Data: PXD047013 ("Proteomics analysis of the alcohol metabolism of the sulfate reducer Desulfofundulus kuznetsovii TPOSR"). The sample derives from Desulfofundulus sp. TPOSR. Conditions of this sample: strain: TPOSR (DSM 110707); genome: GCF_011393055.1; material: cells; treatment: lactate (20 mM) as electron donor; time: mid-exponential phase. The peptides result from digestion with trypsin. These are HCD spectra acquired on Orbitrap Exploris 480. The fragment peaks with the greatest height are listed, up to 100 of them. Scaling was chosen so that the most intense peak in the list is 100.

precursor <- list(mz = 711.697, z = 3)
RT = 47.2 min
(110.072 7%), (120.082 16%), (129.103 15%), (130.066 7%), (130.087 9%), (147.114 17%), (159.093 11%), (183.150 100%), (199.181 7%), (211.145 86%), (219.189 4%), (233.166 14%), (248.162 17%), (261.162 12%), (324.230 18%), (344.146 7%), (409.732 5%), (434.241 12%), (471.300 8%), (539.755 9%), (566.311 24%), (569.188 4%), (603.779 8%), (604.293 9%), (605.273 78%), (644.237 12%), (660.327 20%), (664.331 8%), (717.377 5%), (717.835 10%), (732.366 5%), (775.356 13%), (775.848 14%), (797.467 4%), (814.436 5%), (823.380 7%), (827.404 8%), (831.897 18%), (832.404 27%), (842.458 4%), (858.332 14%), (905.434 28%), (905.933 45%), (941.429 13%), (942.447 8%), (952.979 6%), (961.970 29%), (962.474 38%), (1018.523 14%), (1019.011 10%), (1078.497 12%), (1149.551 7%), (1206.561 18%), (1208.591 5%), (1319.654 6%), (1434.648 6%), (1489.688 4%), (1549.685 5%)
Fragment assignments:
147.11 y1 +K
248.16 y2 +T
434.24 y3 +W
664.33 y5 +TE
827.40 y6 +Y
941.43 y7 +N
1078.50 y8 +H
539.76 y8++
1149.55 y9 +A
1206.56 y10 +G
603.78 y10++
1319.65 y11 +L
660.33 y11++
1434.65 y12 +D
717.84 y12++
1549.69 y13 +D
775.36 y13++
831.90 y14++ +L
905.43 y15++ +F
961.97 y16++ +L
1018.52 y17++ +L
211.15 b2 +PL
324.23 b3 +L
471.30 b4 +F
814.44 b7 +LDD
129.10 y1-H2O
130.09 y1-NH3
823.38 y14-NH3++
952.98 y16-H2O++
183.15 a2
233.17 internal-LF-CO
261.16 internal-LF
344.15 internal-LDD
110.07 imm. H
120.08 imm. F
159.09 imm. W
832.40 y14++ isotope
905.93 y15++ isotope
962.47 y16++ isotope
Peptide call: PLLFLDDLGAHNYTEWTK
Conf.: firm, 99%
Mods: none
Chemical formula: C100H145N23O29
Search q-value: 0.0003
Source protein: Replicative DNA helicase loader DnaI (SAMN02745219_00958, A0A1M6DKZ2)
Precursor neutral mass: 2132.069 Da
Residues the ladder does not order: T14-E15